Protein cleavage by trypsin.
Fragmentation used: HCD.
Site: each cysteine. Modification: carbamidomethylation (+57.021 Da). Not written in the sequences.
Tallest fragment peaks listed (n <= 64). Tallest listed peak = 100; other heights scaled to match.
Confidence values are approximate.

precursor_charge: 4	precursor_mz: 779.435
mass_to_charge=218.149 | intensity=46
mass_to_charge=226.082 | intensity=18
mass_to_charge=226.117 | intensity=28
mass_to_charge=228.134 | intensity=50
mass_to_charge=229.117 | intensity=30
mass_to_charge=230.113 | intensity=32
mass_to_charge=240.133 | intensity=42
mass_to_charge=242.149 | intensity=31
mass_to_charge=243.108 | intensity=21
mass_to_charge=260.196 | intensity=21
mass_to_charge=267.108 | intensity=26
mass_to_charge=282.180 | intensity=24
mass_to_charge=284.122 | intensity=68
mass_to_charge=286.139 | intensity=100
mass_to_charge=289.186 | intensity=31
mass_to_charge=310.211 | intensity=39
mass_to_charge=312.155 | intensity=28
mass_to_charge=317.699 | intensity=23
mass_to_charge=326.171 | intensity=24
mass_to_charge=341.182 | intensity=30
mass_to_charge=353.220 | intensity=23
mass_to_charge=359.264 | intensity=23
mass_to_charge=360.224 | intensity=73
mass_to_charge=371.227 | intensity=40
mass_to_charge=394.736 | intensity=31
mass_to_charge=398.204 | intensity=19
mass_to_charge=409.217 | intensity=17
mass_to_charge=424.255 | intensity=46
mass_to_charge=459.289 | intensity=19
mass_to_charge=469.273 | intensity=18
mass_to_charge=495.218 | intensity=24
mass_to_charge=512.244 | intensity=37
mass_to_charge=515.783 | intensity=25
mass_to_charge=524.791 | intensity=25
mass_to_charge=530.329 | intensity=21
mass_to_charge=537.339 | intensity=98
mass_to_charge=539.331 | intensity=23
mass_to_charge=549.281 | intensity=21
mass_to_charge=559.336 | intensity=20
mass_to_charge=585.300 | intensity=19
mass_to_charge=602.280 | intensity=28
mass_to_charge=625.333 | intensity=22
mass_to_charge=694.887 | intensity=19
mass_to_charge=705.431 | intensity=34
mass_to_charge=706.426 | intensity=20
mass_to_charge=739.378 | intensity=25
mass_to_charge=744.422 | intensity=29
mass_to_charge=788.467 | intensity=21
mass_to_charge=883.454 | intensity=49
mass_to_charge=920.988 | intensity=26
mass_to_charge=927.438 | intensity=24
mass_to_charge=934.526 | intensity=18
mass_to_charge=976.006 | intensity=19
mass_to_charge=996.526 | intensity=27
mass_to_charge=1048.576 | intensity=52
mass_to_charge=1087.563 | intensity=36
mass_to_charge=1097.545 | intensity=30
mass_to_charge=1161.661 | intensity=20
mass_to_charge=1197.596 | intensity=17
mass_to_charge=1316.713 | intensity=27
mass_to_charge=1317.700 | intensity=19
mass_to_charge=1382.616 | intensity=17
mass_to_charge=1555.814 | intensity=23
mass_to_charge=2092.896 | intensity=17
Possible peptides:
1. IPVINPATQNIIGDIPAATKEDVDVAVAAAK [confident, 99%]
Mods: none | Elemental formula: C138H232N36O45 | Calculated mass: 3113.6972 Da | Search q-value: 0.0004 | Order not fixed by the main ion series: I1-V3, I4-N5, P6-A7, T8-Q9, G13-I15, P16-A18, T19-K20, E21-V23, D24-V25, A30-K31
Explained peaks: 218.149: y2, 240.133: PAA internal, 242.149: AVA internal, 282.180: IPA internal, 286.139: IGD internal, 289.186: y3, 310.211: b3, 326.171: DIP internal, 341.182: PAAT internal, 353.220: IPAA internal, 360.224: y4, 398.204: PATQ internal, 424.255: PVIN internal, 459.289: y5, 469.273: QNII internal, 512.244: PATQN internal, 530.329: y6, 537.339: b5, 625.333: PATQNI internal, 705.431: b7, 744.422: y8, 788.467: b8-H2O, 883.454: y18-H2O^2, 920.988: y19^2, 934.526: b9, 1048.576: b10, 1087.563: y11, 1161.661: b11, 1316.713: y13, 1555.814: y16